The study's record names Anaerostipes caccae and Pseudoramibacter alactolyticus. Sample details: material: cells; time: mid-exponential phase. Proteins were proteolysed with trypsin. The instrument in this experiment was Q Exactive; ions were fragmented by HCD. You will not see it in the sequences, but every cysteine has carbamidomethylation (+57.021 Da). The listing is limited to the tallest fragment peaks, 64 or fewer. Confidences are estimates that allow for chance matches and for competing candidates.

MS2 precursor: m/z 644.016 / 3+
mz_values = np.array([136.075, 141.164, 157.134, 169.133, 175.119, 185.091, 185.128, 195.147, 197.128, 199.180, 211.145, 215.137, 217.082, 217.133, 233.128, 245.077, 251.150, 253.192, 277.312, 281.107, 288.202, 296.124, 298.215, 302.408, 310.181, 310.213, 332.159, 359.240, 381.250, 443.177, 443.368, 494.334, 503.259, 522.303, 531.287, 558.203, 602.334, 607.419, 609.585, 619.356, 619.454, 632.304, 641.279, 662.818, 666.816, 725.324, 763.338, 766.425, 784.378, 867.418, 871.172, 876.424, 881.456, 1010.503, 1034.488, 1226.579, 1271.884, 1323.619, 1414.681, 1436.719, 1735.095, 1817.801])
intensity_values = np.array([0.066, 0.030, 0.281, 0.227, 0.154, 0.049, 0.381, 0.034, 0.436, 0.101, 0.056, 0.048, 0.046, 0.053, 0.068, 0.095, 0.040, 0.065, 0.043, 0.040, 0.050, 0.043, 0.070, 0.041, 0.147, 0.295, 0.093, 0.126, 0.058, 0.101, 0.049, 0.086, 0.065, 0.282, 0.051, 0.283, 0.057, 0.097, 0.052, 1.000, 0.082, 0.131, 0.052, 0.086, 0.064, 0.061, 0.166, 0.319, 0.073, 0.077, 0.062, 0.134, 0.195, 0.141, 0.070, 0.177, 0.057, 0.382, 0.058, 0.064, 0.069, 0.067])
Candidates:
* ALLPVLPSEEDFPYAIR (confidence 99%)
PTMs: none
Share of listed intensity explained: 72%
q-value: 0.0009
Taxon: Pseudoramibacter alactolyticus
Fragment ions:
| m/z | ion |
|---|---|
| 175.12 | y1 |
| 288.20 | y2 |
| 359.24 | y3 |
| 522.30 | y4 |
| 619.36 | y5 |
| 310.18 | y5(2+) |
| 766.43 | y6 |
| 881.46 | y7 |
| 1010.50 | y8 |
| 1226.58 | y10 |
| 1323.62 | y11 |
| 1436.72 | y12 |
| 185.13 | b2 |
| 298.22 | b3 |
| 494.33 | b5 |
| 607.42 | b6 |
| 602.33 | y5-NH3 |
| 157.13 | a2 |
| 169.13 | internal PV-CO |
| 185.09 | internal PS |
| 197.13 | internal PV |
| 211.15 | internal LP |
| 217.08 | internal SE |
| 245.08 | internal ED |
| 310.21 | internal LPV |
| 332.16 | internal PYA |
| 443.18 | internal PSEE |
| 558.20 | internal PSEED |
| 136.08 | imm(Y) |